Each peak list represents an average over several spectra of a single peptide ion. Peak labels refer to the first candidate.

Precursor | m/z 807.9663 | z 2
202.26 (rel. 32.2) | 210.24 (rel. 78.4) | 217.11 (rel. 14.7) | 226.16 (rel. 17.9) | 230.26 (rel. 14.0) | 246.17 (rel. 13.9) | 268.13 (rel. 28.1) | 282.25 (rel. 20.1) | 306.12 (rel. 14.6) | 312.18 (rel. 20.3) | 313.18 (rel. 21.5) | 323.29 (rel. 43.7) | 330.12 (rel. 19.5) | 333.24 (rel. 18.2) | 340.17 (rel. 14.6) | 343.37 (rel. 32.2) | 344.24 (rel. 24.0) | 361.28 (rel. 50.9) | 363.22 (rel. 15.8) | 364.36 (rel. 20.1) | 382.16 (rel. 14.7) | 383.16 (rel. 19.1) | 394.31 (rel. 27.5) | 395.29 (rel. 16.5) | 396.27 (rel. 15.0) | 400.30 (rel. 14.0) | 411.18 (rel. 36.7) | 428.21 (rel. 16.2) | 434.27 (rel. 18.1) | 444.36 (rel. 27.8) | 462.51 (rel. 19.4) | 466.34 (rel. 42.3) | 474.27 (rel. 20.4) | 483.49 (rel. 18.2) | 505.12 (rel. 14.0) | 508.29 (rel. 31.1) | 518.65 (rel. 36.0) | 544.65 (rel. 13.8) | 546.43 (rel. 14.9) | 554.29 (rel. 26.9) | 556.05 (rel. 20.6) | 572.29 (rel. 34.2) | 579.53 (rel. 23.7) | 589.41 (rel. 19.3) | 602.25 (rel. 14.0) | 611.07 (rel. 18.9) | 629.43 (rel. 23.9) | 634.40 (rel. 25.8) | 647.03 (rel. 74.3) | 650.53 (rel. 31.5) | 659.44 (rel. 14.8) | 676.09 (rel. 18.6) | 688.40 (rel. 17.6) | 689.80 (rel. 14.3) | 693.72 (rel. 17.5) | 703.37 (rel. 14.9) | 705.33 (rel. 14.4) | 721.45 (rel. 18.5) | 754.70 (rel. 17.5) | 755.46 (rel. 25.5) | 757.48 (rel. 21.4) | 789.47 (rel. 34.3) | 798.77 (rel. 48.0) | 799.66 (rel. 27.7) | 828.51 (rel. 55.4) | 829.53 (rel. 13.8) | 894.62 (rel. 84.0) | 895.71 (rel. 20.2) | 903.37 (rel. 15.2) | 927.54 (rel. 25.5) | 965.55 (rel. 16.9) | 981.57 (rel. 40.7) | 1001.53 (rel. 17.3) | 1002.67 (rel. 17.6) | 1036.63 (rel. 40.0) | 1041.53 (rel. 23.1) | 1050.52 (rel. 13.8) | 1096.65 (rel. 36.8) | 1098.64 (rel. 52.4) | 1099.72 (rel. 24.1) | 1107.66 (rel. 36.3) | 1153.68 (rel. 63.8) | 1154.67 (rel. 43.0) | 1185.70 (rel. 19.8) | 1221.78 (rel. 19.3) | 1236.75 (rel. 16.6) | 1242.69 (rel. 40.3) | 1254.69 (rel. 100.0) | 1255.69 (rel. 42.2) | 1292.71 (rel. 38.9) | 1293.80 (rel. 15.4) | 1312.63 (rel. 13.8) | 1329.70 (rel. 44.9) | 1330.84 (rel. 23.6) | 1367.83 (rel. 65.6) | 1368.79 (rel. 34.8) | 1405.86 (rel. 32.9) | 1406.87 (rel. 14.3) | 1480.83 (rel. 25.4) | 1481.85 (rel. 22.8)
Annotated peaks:
y13 1254.69
y9 894.62
b13++ 647.03
y14 1367.83
y12 1153.68
b3 361.28
precursor-H2O++ 798.77
y3 323.29
y12 isotope 1154.67
y13 isotope 1255.69
y10 981.57
b10 1036.63
b13 1292.71
y11 1096.65
b11 1107.66
y14 isotope 1368.79
b3-H2O 343.37
y7 650.53
y5 508.29
b4-H2O 444.36
y4 394.31
b6 634.40
y6 579.53
y9 isotope 895.71
b4 462.51
b12 1221.78
b7 721.45
b9 965.55
b13 isotope 1293.80
b7-H2O 703.37
b2-H2O 230.26
Candidates:
* KL[Label:13C(6)]LTGDSPFAANAL[Label:13C(6)]GK, probability 99%
Modified residues: a heavy SILAC label on L2 and a heavy SILAC label on L14
Elemental formula: C60[13C]12H119N19O22
Monoisotopic mass: 1613.9180 Da
Cleavages seen: 11 of 15
Organism: Escherichia coli
Stretches of unproven order: K1-L2, P8-F9, L14-K16

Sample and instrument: Biological source: Escherichia coli. Fragmentation type: HCD. Fragment tolerance: 0.5 m/z.